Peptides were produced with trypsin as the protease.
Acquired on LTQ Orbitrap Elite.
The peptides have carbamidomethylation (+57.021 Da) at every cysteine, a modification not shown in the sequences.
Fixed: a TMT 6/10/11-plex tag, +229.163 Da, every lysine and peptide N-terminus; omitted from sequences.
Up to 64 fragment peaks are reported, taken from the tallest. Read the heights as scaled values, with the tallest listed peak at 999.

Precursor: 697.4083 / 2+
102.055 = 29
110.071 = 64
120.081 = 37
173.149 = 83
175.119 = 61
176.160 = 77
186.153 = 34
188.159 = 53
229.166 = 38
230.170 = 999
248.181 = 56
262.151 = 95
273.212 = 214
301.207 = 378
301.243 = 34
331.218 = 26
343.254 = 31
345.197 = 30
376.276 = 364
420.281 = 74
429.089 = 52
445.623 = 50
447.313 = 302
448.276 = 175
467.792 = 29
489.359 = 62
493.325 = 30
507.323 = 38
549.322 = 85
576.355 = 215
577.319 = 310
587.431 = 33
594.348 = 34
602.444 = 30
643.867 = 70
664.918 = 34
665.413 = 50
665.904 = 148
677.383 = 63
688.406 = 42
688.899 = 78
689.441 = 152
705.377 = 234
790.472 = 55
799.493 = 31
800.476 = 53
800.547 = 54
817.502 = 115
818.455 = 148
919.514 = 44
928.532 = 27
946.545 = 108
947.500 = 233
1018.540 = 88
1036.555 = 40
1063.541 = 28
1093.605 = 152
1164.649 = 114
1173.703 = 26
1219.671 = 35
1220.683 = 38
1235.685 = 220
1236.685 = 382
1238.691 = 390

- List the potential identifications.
  AFEQLEAK
ID confidence: 0.99

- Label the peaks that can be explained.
  376.276: y1 | 447.313: y2 | 576.355: y3 | 689.441: y4 | 817.502: y5 | 946.545: y6 | 1093.605: y7 | 301.207: b1 | 448.276: b2 | 577.319: b3 | 705.377: b4 | 818.455: b5 | 947.500: b6 | 1018.540: b7 | 799.493: y5-H2O | 800.476: y5-NH3 | 928.532: y6-H2O | 273.212: a1 | 420.281: a2 | 549.322: a3 | 677.383: a4 | 919.514: a6 | 688.406: parent-H2O 2+ | 688.899: parent-NH3 2+ | 102.055: imm(E) | 120.081: imm(F) | 230.170: intact tag

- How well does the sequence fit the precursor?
  The calculated value is m/z 697.4082, and the resulting error is +0.1 ppm.

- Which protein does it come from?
  Outer kinetochore KNL1 complex subunit ZWINT (Zwint, Q8VIL3), residues 156 to 163; number of other genes with the same peptide: 1.

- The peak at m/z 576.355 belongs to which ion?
  Ion y3 is the peak at m/z 576.355: the last 3 residues (EAK), charge 1+.

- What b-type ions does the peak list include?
  b1, b2, b3, b4, b5, b6 and b7.